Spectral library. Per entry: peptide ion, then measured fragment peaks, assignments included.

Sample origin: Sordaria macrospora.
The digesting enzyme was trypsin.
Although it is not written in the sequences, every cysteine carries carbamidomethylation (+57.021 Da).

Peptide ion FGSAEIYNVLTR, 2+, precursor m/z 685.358
<peaks>
- 765.4259/1.000 "y6"
- 878.5098/0.630 "y7"
- 1007.5519/0.542 "y8"
- 120.0810/0.475 "Imm-F"
- 602.3615/0.252 "y5"
- 205.0969/0.247 "b2"
- 1078.5858/0.245 "y9"
- 274.1181/0.172 "b3-H2O"
- 292.1286/0.165 "b3"
- 1222.6428/0.154 "y11"
- 1165.6207/0.142 "y10"
- 389.2508/0.136 "y3"
- 1128.6323/0.128
- 345.1496/0.110
- 175.1188/0.102 "y1"
- 488.3186/0.094 "y4"
- 276.1666/0.089 "y2"
- 492.2077/0.079 "b5"
- 159.0764/0.078 "internal SA"
- 474.1971/0.070 "b5-H2O"
- 177.1020/0.069 "a2"
- 288.1185/0.069 "internal SAE"
- 989.5397/0.065 "y8-H2O"
- 261.1579/0.065
- 201.0867/0.062 "internal AE"
- 136.0754/0.058 "Imm-Y"
- 917.4892/0.058
- 317.1602/0.058
- 1275.6730/0.053
- 564.8167/0.053
- 173.0918/0.052 "internal AE-CO"
- 270.1086/0.050 "internal SAE-H2O"
- 544.3390/0.048
- 198.0870/0.044
- 359.0274/0.040
- 183.1491/0.038
- 129.1024/0.037
- 197.1280/0.036 "internal LT-H2O"
- 102.0552/0.034 "Imm-E"
- 215.1398/0.034 "internal LT"
</peaks>
Assignment confidence: confident, 99%

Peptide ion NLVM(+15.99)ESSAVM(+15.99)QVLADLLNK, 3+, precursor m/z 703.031
<peaks>
- 786.4710/1.000 "y7"
- 673.3881/0.489 "y6"
- 200.1393/0.375 "a2"
- 885.5376/0.312 "y8"
- 261.1557/0.301 "y2"
- 848.3820/0.270 "b8"
- 947.4504/0.250 "b9"
- 1013.5923/0.238 "y9"
- 276.1009/0.238 "internal M(+15.99)Q"
- 327.2018/0.225 "b3"
- 1094.4836/0.219 "b10"
- 228.1339/0.211 "b2"
- 300.1550/0.175 "internal LAD"
- 487.3237/0.172 "y4"
- 602.3522/0.156 "y5"
- 1160.6167/0.133
- 831.3597/0.132 "b8-NH3"
- 474.2340/0.128 "b4"
- 996.5889/0.128
- 375.1696/0.121 "internal VM(+15.99)Q"
- 374.2405/0.116 "y3"
- 830.3688/0.110 "b8-H2O"
- 413.2391/0.109 "internal LADL"
- 603.2675/0.096
- 247.1104/0.096 "internal VM(+15.99)"
- 183.1126/0.091
- 165.0694/0.091
- 277.0821/0.091
- 813.3430/0.075
- 690.3142/0.073 "b6"
- 621.2525/0.073
- 930.4258/0.062 "b9-NH3"
- 166.0865/0.060
- 147.1100/0.053 "y1"
- 226.1179/0.051
- 832.3528/0.048
- 364.1168/0.048 "internal M(+15.99)ES"
- 385.2461/0.047
- 1096.6312/0.047 "y10-CH4SO"
- 929.4337/0.046 "b9-H2O"
</peaks>
Assignment confidence: confident, 99%

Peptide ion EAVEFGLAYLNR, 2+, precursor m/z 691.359
<peaks>
- 806.4515/1.000 "y7"
- 953.5186/0.923 "y8"
- 1082.5605/0.541 "y9"
- 636.3462/0.511 "y5"
- 201.0867/0.499 "b2"
- 565.3105/0.280 "y4"
- 229.1180/0.198 "internal VE"
- 282.1443/0.193 "b3-H2O"
- 749.4312/0.161 "y6"
- 254.1491/0.143
- 1181.6323/0.140 "y10"
- 183.0760/0.130 "b2-H2O"
- 300.1541/0.128 "b3"
- 173.0920/0.126 "a2"
- 402.2440/0.105 "y3"
- 102.0549/0.099 "a1"
- 175.1186/0.098 "y1"
- 120.0810/0.089 "Imm-F"
- 411.1865/0.089 "b4-H2O"
- 1064.5435/0.084 "y9-H2O"
- 548.2750/0.073
- 429.2000/0.067 "b4"
- 289.1612/0.065 "y2"
- 201.1196/0.058
- 615.2742/0.056 "b6-H2O"
- 159.0915/0.050
- 155.0810/0.049
- 447.2196/0.042 "internal AVEF"
- 171.1125/0.042 "internal AV"
- 277.1180/0.038 "internal EF"
- 143.1175/0.035 "internal AV-CO"
- 334.1399/0.034 "internal EFG"
- 129.1017/0.033
- 272.1336/0.029 "y2-NH3"
- 788.4206/0.028
- 136.0758/0.027 "Imm-Y"
- 805.3800/0.023
- 259.1071/0.022 "internal EF-H2O"
- 500.2526/0.021
- 936.4888/0.020 "y8-NH3"
</peaks>
Assignment confidence: confident, 99%